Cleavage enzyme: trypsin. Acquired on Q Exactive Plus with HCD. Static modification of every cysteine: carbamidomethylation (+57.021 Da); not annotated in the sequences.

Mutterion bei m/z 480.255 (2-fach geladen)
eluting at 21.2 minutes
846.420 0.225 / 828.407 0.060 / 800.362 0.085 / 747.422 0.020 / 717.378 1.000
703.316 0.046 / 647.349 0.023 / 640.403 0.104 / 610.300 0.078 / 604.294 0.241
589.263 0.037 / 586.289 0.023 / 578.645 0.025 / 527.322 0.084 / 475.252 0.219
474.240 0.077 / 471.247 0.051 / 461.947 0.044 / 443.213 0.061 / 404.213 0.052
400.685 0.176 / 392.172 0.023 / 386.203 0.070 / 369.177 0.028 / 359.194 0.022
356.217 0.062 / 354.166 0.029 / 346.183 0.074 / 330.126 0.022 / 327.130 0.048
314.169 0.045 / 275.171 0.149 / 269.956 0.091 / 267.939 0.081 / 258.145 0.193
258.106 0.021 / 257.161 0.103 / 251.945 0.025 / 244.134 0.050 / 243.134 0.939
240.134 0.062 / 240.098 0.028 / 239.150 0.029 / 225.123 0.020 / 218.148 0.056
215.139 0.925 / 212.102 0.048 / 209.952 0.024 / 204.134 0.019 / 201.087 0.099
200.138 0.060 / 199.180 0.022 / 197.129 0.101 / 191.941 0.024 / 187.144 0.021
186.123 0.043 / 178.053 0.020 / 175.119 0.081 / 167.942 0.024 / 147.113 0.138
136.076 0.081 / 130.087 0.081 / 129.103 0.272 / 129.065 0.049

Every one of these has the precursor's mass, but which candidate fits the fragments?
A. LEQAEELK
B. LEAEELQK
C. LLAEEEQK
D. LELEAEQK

D

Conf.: firm, 99%
Peak labels: 147.113 is y1, 275.171 is y2, 404.213 is y3, 475.252 is y4, 604.294 is y5, 717.378 is y6, 359.194 is y6^2, 846.420 is y7, 243.134 is b2, 356.217 is b3, 129.103 is y1-H2O, 130.087 is y1-NH3, 257.161 is y2-H2O, 258.145 is y2-NH3, 386.203 is y3-H2O, 586.289 is y5-H2O, 828.407 is y7-H2O, 225.123 is b2-H2O, 215.139 is a2, 471.247 is parent-H2O^2, 201.087 is int. EA, 240.098 is int. EQ-H2O, 258.106 is int. EQ, 314.169 is int. LEA, 443.213 is int. ELEA